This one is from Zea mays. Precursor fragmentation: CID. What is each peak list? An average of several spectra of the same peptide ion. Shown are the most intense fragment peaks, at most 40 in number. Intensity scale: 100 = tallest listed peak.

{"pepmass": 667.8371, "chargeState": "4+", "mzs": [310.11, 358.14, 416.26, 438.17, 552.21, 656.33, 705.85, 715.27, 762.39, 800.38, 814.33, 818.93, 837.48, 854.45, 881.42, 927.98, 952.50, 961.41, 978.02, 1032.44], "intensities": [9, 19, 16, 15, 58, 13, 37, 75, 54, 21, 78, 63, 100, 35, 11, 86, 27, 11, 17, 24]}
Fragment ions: 310.11 -> b_3; 358.14 -> b_6++; 416.26 -> y_3; 438.17 -> b_4; 552.21 -> b_5; 705.85 -> y_13++; 715.27 -> b_6; 762.39 -> y_14++; 814.33 -> b_7; 818.93 -> y_15++; 837.48 -> y_8; 854.45 -> y_16++; 927.98 -> y_17++; 952.50 -> y_9; 961.41 -> b_8; 1032.44 -> b_9
Likeliest peptide: HN[+0.9840]GQNYVFALLTGYHDPPAGVQIR
Estimated confidence: 95%
Modified residues: deamidation on N2
Formula: C121H178N34O35
Calculated monoisotopic mass: 2667.3194 Da
Backbone bonds with an ion: 12 of 23
Order not shown by the fragments: H1-G3, T12-H15, P17-V21, Q22-R24